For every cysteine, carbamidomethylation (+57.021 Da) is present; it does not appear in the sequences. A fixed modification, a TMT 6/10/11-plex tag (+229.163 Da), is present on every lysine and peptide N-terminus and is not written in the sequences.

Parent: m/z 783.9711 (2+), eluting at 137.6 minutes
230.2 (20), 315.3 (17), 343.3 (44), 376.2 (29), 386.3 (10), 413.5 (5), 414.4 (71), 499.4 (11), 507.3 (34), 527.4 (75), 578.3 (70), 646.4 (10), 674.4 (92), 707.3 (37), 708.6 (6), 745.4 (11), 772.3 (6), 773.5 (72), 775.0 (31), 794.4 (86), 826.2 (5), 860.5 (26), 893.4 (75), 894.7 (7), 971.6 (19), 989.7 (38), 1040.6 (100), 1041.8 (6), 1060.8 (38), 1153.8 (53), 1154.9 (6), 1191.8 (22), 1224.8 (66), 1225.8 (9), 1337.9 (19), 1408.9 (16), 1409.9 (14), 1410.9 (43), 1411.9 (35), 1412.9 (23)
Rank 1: LALFVSEAMK (very high, 99%)
Elemental formula: C67[13C]8H125N13[15N]2O18S
Monoisotopic mass: 1565.9257 Da
Matched intensity: 84%
Bond coverage: 9 of 9
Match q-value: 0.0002
Protein match: Phosphomannomutase (PAPYR_774, A0ABQ8UYW3)
Protein positions: 97-106
Neutral mass: 1565.928 Da
Order not fixed by the main ion series: none
Explained peaks: y7 (1040.6), b4 (674.4), y5 (794.4), b3 (527.4), y6 (893.4), b5 (773.5), b2 (414.4), y3 (578.3), y9 (1224.8), y8 (1153.8), b1 (343.3), b8 (1060.8), b7 (989.7), y4 (707.3), y2 (507.3), prec-H2O++ (775.0), y1 (376.2), b6 (860.5), b9 (1191.8), b7-H2O (971.6), a1 (315.3), a3 (499.4), a2 (386.3), a4 (646.4), y9 isotope (1225.8), y8 isotope (1154.9)

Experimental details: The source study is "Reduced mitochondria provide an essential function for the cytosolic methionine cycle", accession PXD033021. Sample: Paratrimastix pyriformis. Sample conditions: material: cells; tmt channels: differential centrifugation subcellular fractions (LOPIT). Proteins were proteolysed with trypsin. Fragmentation by CID; spectra measured on Orbitrap Fusion. Low-resolution MS/MS; allow 0.5 m/z on fragment masses.